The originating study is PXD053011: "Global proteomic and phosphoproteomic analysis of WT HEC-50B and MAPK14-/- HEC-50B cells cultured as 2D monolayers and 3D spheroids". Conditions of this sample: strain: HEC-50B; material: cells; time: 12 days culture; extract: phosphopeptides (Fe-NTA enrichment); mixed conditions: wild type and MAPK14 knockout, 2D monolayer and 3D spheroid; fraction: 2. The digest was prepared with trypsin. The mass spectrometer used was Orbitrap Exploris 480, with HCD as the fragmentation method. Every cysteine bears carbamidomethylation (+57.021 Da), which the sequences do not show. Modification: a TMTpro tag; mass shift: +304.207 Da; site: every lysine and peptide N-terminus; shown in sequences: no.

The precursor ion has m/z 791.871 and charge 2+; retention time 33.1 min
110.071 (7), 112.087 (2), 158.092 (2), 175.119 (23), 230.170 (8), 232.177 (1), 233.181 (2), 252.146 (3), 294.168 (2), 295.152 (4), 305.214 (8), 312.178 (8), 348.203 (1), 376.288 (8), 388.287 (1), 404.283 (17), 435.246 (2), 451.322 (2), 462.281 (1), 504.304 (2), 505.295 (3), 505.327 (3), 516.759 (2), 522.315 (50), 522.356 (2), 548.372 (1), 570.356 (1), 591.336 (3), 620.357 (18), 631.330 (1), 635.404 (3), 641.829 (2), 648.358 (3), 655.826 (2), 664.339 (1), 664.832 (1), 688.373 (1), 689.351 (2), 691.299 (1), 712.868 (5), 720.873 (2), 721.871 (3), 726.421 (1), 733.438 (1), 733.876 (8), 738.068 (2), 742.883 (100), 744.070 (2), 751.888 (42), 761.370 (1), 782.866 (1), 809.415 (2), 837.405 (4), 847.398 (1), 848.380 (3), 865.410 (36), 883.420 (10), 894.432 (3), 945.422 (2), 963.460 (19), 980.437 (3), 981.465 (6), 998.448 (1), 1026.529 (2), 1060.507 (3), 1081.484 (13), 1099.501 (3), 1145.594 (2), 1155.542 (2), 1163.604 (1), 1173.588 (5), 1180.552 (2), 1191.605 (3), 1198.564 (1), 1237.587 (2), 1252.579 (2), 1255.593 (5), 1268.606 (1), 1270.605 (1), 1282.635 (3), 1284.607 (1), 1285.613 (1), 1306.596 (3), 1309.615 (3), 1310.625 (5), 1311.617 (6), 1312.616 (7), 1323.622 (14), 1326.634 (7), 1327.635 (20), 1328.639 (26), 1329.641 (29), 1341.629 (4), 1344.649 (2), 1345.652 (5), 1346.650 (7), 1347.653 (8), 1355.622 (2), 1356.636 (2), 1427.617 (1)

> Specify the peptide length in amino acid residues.
It contains 11 residues.

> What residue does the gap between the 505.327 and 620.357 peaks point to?
Taking the difference yields 115.030, in agreement with aspartate (D), residue mass 115.027.

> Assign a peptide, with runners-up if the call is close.
VTDGCGS[+79.9663]PLHR (prob. 0.99)

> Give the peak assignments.
110.071: imm. H
112.087: imm. R-NH3
158.092: y(1)-NH3+
175.119: y(1)+
294.168: y(2)-H2O+
295.152: y(2)-NH3+
305.214: intact tag
312.178: y(2)+
348.203: internal-PLH
376.288: a(1)+
404.283: b(1)+
504.304: y(4)-H2O+
505.327: b(2)+
522.315: y(4)+
591.336: y(5)-H3PO4+
620.357: b(3)+
648.358: y(6)-H3PO4+
655.826: b(10)-H3PO4++
742.883: precursor-H3PO4++
782.866: precursor-H2O++
809.415: a(5)+
837.405: b(5)+
865.410: y(8)-H3PO4+
894.432: b(6)+
963.460: b(7)-H3PO4+
980.437: y(9)-H3PO4+
1060.507: b(8)-H3PO4+
1081.484: y(10)-H3PO4+
1173.588: b(9)-H3PO4+